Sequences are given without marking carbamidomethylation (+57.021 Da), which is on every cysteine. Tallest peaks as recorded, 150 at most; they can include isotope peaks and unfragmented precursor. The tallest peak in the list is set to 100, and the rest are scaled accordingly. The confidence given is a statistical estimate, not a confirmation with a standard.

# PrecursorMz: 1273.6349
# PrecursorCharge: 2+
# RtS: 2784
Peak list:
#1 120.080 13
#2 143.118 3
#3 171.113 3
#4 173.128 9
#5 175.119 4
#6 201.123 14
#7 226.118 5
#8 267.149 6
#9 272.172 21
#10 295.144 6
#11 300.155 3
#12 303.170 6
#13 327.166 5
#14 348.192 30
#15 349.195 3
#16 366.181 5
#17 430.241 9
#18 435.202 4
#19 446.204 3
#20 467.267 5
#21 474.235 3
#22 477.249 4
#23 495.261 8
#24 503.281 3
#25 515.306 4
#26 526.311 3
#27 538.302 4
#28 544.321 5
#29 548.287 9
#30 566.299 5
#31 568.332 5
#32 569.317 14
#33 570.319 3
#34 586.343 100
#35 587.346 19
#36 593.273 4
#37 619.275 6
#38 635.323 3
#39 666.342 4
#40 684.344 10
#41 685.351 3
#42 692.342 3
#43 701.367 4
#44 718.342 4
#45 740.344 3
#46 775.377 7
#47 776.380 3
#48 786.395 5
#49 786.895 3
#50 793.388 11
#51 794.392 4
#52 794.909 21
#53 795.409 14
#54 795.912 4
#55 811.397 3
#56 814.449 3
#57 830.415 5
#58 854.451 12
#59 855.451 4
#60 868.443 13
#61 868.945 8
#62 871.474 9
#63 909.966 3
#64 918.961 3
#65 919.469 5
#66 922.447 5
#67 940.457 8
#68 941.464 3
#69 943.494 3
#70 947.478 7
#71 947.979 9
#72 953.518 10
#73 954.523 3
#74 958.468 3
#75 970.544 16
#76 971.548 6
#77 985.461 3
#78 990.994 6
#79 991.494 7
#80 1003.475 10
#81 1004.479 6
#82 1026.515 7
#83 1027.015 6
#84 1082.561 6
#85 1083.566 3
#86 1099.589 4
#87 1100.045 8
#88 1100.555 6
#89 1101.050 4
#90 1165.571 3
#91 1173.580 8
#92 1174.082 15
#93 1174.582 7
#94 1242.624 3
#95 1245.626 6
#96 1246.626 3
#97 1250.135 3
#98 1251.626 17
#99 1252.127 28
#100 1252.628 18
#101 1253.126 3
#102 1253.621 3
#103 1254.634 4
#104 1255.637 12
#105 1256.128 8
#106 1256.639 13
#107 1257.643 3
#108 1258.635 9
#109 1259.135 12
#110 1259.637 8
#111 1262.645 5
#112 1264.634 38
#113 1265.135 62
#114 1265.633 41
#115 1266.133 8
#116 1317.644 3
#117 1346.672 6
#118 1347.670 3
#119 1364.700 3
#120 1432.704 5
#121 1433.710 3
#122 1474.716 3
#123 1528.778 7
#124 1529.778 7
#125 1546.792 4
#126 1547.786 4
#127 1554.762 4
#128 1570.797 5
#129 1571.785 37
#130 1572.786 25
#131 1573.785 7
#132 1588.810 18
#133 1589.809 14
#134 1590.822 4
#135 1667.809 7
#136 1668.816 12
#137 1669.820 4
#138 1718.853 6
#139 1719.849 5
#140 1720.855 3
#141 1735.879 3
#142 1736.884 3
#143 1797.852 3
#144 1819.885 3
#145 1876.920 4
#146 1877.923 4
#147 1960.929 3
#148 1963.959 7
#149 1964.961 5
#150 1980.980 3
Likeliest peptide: SIFFASGTFPQTYEVGIDASRPR
Confidence: 99%
Could also be: none in contention
PTMs: none; Monoisotopic mass: 2545.2601 Da; Intensity explained: 76%; Measured neutral mass: 2545.255 Da
Assigned peaks:
y5: 586.343
precursor-H2O^2 M+1: 1265.135
precursor-H2O^2 M+2: 1265.633
precursor-H2O^2: 1264.634
y14-NH3: 1571.785
b3: 348.192
y14-NH3 M+1: 1572.786
y14^2: 794.909
y2: 272.172
y5 M+1: 587.346
y14: 1588.810
y9: 970.544
y21^2 M+1: 1174.082
y5-NH3: 569.317
y14 M+1: 1589.809
b2: 201.123
y14^2 M+1: 795.409
immonium F: 120.080
y15^2: 868.443
y8-NH3: 854.451
b8-H2O: 793.388
y6-NH3: 684.344
y9-NH3: 953.518
y8: 871.474
a2: 173.128
b5-H2O: 548.287
y17^2 M+1: 947.979
b9-H2O: 940.457
precursor-H2O^2 M+3: 1266.133
b4: 495.261
y21^2: 1173.580
y20^2: 1100.045
y15^2 M+1: 868.945
y17^2: 947.478
y18-NH3: 1963.959
y18^2 M+1: 991.494
y14-NH3 M+2: 1573.785
y19^2: 1026.515
y21^2 M+2: 1174.582
int. FF: 295.144
int. PQTYE: 619.275
y19^2 M+1: 1027.015
y15-NH3: 1718.853
y20^2 M+1: 1100.555
y12-NH3: 1346.672
int. FF-CO: 267.149
y11-NH3: 1245.626
y10-NH3: 1082.561
y18^2: 990.994
y9 M+1: 971.548
int. FFA: 366.181
y15-NH3 M+1: 1719.849
a4: 467.267
b5: 566.299
y11: 1262.645
y14-H2O: 1570.797
int. PQ: 226.118
y5-H2O: 568.332
y16^2 M+1: 919.469
int. PQT: 327.166
y18-NH3 M+1: 1964.961
y14-NH3^2: 786.395
y17-NH3: 1876.920
int. PQTYEV: 718.342
y10: 1099.589
y14^2 M+2: 795.912
y1: 175.119
y8-NH3 M+1: 855.451
y17-NH3 M+1: 1877.923
b4-H2O: 477.249
y6: 701.367
y14 M+2: 1590.822
b8-H2O M+1: 794.392
a5: 538.302
y4: 515.306
y20^2 M+2: 1101.050
b9: 958.468
y16-H2O^2: 909.966
y15: 1735.879
y18: 1980.980
b7-H2O: 692.342
y12-NH3 M+1: 1347.670
b11-H2O: 1165.571
b3 M+1: 349.195
y6-NH3 M+1: 685.351
b9-H2O M+1: 941.464
y7: 814.449
y15-NH3 M+2: 1720.855
b6-H2O: 635.323
y10-NH3 M+1: 1083.566
b18: 1960.929
y15 M+1: 1736.884
y11-NH3 M+1: 1246.626
int. TFPQ: 474.235
y9-NH3 M+1: 954.523
y16-NH3: 1819.885
y5-NH3 M+1: 570.319
b8: 811.397
y16^2: 918.961
y14-NH3^2 M+1: 786.895
Another precursor seems to contribute: GIEFTTVEPNSNPNTLYYVDAAK, 2+, precursor 1272.11. Ions: b2 171.113, b3 300.155, y5 503.281, y6 666.342, y11 1254.634

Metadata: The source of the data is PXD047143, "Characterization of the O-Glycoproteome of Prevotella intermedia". This one is from Prevotella intermedia ATCC 25611 = DSM 20706. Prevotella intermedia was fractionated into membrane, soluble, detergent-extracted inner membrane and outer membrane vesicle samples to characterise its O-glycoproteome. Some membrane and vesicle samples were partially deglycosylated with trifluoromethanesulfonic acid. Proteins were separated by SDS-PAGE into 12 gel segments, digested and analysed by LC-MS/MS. Conditions of this sample: strain: ATCC 25611. The peptides come from proteins digested with trypsin. Spectrometer: Orbitrap Fusion Lumos.